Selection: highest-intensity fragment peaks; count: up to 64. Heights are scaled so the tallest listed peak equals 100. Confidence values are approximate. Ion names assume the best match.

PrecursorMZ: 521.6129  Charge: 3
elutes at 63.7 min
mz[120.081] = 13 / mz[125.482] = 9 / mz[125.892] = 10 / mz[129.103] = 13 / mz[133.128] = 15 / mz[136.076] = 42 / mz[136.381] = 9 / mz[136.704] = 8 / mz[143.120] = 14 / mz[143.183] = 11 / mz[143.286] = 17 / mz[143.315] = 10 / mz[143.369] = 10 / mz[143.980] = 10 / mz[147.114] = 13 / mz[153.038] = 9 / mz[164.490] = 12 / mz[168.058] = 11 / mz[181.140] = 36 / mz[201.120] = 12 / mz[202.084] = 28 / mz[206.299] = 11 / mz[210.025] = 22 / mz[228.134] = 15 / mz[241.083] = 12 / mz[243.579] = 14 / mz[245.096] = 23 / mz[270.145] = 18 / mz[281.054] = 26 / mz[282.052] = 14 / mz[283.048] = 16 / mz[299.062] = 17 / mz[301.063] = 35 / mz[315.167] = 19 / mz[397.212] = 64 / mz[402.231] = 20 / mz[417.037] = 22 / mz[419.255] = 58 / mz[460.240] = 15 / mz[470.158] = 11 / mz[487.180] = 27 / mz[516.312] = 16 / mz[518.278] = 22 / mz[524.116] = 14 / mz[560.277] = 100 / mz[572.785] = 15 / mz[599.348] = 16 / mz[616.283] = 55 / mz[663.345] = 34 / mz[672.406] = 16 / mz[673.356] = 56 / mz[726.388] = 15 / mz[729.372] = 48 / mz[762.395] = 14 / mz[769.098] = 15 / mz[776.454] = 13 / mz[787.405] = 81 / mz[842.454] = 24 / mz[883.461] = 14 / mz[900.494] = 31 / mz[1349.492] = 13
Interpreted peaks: 181.140 (y1 +R[Label:13C(6)]), 397.212 (y3 +TD), 560.277 (y4 +Y), 673.356 (y5 +L), 787.405 (y6 +N), 900.494 (y7 +I), 572.785 (y9++ +PM[Oxidation]), 419.255 (b4), 516.312 (b5 +P), 663.345 (b6 +M[Oxidation]), 883.461 (y7-NH3), 402.231 (b4-NH3), 599.348 (b6-CH4SO), 228.134 (int(IN)), 245.096 (int(PM[Oxidation])), 136.076 (immonium Y)
Match: K[Label:2H(4)]TGQPM[Oxidation]INLYTDR[Label:13C(6)], probable, 95%
Elemental formula: C60[13C]6H105[2H]4N19O22S; Precursor error: +0.1 ppm; Cleavages seen: 8 of 12; Source protein: RNA-binding protein FUS (FUS, P35637); Location: 316-328; Precursor neutral mass: 1561.817 Da

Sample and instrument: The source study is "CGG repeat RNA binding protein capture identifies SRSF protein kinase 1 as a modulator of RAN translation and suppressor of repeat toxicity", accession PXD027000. organism=Homo sapiens. Experimental condition: strain: HEK293T; material: cells; extract: FLAG pull-down of PP7-tagged RNA. Digestion was done with trypsin. Peptides were fragmented with HCD and the spectra were recorded on Orbitrap Fusion.